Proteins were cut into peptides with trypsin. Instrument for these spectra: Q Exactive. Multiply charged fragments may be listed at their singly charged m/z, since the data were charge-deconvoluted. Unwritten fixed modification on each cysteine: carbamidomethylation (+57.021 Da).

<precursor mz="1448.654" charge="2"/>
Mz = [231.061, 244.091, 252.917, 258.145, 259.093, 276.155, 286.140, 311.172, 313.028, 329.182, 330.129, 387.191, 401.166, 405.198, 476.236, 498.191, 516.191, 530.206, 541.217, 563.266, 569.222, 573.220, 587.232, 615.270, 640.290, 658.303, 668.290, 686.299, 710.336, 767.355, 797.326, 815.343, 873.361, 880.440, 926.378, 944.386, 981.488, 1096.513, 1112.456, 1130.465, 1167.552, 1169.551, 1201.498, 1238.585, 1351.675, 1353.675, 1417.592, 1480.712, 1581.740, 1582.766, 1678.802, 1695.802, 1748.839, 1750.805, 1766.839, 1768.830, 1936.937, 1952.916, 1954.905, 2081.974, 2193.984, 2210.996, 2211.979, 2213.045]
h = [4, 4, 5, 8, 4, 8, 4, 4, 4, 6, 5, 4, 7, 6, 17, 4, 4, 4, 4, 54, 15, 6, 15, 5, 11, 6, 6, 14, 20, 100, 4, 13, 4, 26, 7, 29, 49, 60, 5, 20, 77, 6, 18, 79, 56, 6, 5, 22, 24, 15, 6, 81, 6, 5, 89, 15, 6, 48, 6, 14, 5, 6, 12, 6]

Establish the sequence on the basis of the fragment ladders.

Precursor (2+) at m/z 1448.654: neutral mass 2895.293 Da.

y series | from C-terminus | start H2O + H+ (19.018):
y2 276.155: +257.137 = a gap that fits E + K, or R + T (order open)
y3 405.198: +129.043 = E
y4 476.236: +71.038 = A
y5 563.266: +87.030 = S
y6 710.336: +147.070 = F
y7 767.355: +57.019 = G
y8 880.440: +113.085 = L/I
y9 981.488: +101.048 = T
y10 1096.513: +115.025 = D
y11 1167.552: +71.039 = A
y12 1238.585: +71.033 = A
y13 1351.675: +113.090 = L/I
y14 1480.712: +129.037 = E
y16 1695.802: +215.090 = a gap that fits N + T, or Q + S (order open)
y17 1766.839: +71.037 = A
y18 1952.916: +186.077 = W
y19 2081.974: +129.058 = E
MH+ - last y ion: 814.33 = an unresolved gap

b ladder (N-terminus first), start = proton (1.007):
b 244.091: +243.084 = a gap that fits D + Q, or E + N, or G + W (order open)
b 587.232: +343.141 = an unresolved gap
b 686.299: +99.067 = V
b 815.343: +129.044 = E
b 944.386: +129.043 = E
b 1130.465: +186.079 = W
b 1201.498: +71.033 = A

Result: [gap 243.084][gap 343.141]VEEWA[gap 215.090]ELAADTLGFSAE[gap 257.137], incomplete where a mass is shown. L stands for leucine or isoleucine, which have the same mass.

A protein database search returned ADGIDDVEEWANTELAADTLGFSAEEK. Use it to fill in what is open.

ADG accounts for the 243.084 gap (calc. 243.086).
IDD accounts for the 343.141 gap (calc. 343.138).
NT accounts for the 215.090 gap (calc. 215.091).
EK accounts for the 257.137 gap (calc. 257.138).
Peptide mass: 2895.293 Da (calculated).

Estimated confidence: 99%
Fragment ions: y7 (767.355) | y17 (1766.839) | y16 (1695.802) | y12 (1238.585) | y11 (1167.552) | y10 (1096.513) | y13 (1351.675) | y5 (563.266) | y9 (981.488) | y18 (1952.916) | b9 (944.386) | y8 (880.440) | y14 (1480.712) | b10 (1130.465) | y6 (710.336) | b11 (1201.498) | y4 (476.236) | b6-18 (569.222) | b6 (587.232) | b7 (686.299) | y19 (2081.974) | b8 (815.343) | y2-18 (258.145) | y2 (276.155) | b9-18 (926.378) | internal-DGID (401.166) | a7 (658.303) | b7-18 (668.290) | y17-18 (1748.839) | y20 (2210.996) | y3 (405.198) | y20-17 (2193.984) | b10-18 (1112.456) | internal-DDV (330.129) | internal-EE (259.093) | internal-DGI (286.140) | y3-18 (387.191) | b8-18 (797.326) | internal-DD (231.061) | b3 (244.091)